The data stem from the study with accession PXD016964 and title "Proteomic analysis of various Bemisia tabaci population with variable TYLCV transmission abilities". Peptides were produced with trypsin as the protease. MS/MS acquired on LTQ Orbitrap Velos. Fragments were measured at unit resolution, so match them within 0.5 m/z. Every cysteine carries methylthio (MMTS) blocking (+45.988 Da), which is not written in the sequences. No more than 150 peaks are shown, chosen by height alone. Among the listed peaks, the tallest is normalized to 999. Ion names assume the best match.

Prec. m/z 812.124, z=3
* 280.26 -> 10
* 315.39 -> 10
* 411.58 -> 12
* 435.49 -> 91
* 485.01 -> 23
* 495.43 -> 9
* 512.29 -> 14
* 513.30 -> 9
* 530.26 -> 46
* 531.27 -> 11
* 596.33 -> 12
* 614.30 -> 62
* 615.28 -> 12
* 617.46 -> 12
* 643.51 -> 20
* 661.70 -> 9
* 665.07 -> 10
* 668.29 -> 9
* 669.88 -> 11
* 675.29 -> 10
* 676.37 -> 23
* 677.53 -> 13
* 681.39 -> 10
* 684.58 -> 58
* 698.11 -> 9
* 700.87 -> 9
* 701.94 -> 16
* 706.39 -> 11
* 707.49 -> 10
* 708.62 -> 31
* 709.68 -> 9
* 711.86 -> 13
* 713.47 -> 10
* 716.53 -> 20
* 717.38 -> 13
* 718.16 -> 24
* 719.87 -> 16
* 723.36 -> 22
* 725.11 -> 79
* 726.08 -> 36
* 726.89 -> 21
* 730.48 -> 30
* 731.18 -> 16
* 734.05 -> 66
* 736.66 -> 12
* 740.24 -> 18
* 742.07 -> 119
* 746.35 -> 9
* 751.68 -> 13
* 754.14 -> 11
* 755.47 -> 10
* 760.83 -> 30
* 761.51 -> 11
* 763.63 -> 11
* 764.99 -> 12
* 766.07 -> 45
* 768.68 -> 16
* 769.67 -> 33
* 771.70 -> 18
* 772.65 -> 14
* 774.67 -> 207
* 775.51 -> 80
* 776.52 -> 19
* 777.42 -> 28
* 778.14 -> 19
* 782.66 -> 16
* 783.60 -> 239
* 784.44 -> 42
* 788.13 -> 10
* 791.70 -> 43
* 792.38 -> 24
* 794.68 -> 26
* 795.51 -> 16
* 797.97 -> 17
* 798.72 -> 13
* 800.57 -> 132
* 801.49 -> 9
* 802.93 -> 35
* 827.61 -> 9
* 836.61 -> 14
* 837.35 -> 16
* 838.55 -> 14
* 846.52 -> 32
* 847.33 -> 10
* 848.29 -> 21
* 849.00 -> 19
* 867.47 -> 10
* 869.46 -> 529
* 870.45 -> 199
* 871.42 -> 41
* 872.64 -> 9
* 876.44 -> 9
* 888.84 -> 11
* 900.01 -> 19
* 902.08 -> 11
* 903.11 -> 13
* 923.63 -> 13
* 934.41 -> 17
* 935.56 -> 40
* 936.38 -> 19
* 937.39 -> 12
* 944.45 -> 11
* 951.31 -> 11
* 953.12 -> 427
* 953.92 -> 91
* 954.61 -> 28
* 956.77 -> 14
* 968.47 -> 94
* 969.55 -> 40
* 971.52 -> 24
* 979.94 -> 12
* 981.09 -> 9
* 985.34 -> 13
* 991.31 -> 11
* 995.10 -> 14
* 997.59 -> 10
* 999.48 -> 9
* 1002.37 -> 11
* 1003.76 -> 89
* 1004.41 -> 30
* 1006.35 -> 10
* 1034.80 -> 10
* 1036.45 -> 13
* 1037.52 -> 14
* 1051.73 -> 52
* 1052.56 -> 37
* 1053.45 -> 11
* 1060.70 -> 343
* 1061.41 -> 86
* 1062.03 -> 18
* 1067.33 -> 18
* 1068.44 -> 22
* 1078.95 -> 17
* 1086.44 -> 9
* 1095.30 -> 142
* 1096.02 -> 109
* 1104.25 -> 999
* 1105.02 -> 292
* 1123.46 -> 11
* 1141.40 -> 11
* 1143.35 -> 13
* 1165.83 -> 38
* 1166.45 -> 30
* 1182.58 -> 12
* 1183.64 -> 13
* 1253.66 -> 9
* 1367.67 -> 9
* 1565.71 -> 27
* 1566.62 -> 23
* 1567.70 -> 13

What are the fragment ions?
{"643.51": "y6", "869.46": "y8 +PE", "435.49": "y8^2", "968.47": "y9 +V", "742.07": "y14^2", "791.70": "y15^2 +V", "848.29": "y16^2 +L", "953.12": "y18^2 +PI", "1003.76": "y19^2 +T", "1060.70": "y20^2 +N", "1104.25": "y21^2 +S", "530.26": "b5", "734.05": "b14^2", "1565.71": "b15 +V", "783.60": "b15^2", "1095.30": "y21-H2O^2", "723.36": "b7-NH3", "935.56": "b9-NH3", "774.67": "b15-H2O^2", "531.27": "b5 13C", "870.45": "y8 13C", "936.38": "b9-NH3 13C", "969.55": "y9 13C", "1566.62": "b15 13C"}

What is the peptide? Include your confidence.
{"NLSNTPILVDGKDVVPEVNAVLK": 0.99}

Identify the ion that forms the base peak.
The ion y21^2 accounts for m/z 1104.25: the last 21 residues (SNTPILVDGKDVVPEVNAVLK), charge 2+.